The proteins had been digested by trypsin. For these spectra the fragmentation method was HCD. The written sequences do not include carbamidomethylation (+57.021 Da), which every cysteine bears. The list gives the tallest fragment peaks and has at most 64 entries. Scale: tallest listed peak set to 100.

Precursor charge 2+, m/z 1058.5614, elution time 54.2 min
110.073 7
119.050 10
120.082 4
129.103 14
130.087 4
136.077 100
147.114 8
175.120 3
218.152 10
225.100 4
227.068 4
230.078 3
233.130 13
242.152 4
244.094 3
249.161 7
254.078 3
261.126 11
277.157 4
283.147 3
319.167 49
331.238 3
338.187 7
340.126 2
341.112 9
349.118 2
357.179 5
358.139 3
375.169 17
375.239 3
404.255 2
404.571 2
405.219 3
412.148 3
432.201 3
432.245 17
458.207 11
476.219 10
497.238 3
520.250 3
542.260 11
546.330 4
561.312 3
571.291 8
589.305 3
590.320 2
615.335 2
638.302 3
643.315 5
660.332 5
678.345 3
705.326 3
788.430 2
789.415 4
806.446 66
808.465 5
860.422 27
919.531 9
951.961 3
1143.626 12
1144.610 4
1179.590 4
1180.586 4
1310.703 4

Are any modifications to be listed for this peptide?
Yes. Modification entry: acetylation on the N-terminus.

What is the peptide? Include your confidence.
1. [Acetyl]-LYLQDNAISHIPYNTLAK | 0.99

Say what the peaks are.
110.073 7 imm(H)
119.050 10 ?
120.082 4 ?
129.103 14 y1-H2O
130.087 4 y1-NH3
136.077 100 imm(Y)
147.114 8 y1
175.120 3 ?
218.152 10 y2
225.100 4 internal SH
227.068 4 ?
230.078 3 internal DN
233.130 13 internal PY-CO
242.152 4 internal LQ
244.094 3 internal QD
249.161 7 internal YL-CO
254.078 3 ?
261.126 11 internal PY
277.157 4 internal YL
283.147 3 ?
319.167 49 b2
331.238 3 y3
338.187 7 internal ISH
340.126 2 ?
341.112 9 ?
349.118 2 ?
357.179 5 internal LQD
358.139 3 internal QDN
375.169 17 internal PYN
375.239 3 ?
404.255 2 a3
404.571 2 ?
405.219 3 internal YLQ
412.148 3 ?
432.201 3 ?
432.245 17 ?
458.207 11 ?
476.219 10 internal PYNT
497.238 3 ?
520.250 3 ?
542.260 11 ?
546.330 4 y5
561.312 3 ?
571.291 8 ?
589.305 3 internal PYNTL
590.320 2 ?
615.335 2 ?
638.302 3 ?
643.315 5 ?
660.332 5 ?
678.345 3 ?
705.326 3 ?
788.430 2 y7-H2O
789.415 4 y7-NH3
806.446 66 y7
808.465 5 ?
860.422 27 b7
919.531 9 y8
951.961 3 ?
1143.626 12 y10
1144.610 4 ?
1179.590 4 b10-H2O
1180.586 4 b10-H2O isotope
1310.703 4 ?

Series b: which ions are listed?
b2 and b7.